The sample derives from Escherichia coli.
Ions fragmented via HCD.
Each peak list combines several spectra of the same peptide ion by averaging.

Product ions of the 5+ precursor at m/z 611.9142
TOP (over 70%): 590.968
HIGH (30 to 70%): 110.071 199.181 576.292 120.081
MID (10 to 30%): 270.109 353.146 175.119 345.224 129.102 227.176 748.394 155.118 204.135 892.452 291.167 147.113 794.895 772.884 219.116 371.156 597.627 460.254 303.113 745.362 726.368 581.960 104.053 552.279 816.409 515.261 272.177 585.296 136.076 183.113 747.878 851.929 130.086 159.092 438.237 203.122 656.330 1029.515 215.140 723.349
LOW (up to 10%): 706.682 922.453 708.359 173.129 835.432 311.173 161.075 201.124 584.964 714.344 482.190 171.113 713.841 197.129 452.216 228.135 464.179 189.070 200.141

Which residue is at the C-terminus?
Lysine (K)

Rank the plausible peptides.
LLEPGDTVLGMNLAHGGHLTHGSPVNFSGK
Probability correct: 99%

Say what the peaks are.
  147.113 y1 +K
  204.135 y2 +G
  291.167 y3 +S
  438.237 y4 +F
  552.279 y5 +N
  748.394 y7 +PV
  835.432 y8 +S
  892.452 y9 +G
  1029.515 y10 +H
  515.261 y10^2
  747.878 y15^2
  816.409 y16^2 +H
  851.929 y17^2 +A
  706.682 y21^3
  227.176 b2 +LL
  726.368 b7
  129.102 y1-H2O
  130.086 y1-NH3
  708.359 b7-H2O
  199.181 a2
  270.109 int. PGD
  303.113 int. GMN
  311.173 int. PVN
  371.156 int. PGDT
  104.053 immonium M
  110.071 immonium H
  120.081 immonium F

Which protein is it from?
Serine hydroxymethyltransferase (glyA, P0A825), residues 109 to 138.

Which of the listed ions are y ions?
y1, y2, y3, y4, y5, y7, y8, y9, y10, y15, y16, y17 and y21.

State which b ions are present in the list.
b2 and b7.

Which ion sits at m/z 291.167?
m/z 291.167 is assigned as y3, that is, the last 3 residues (SGK), charge 1+.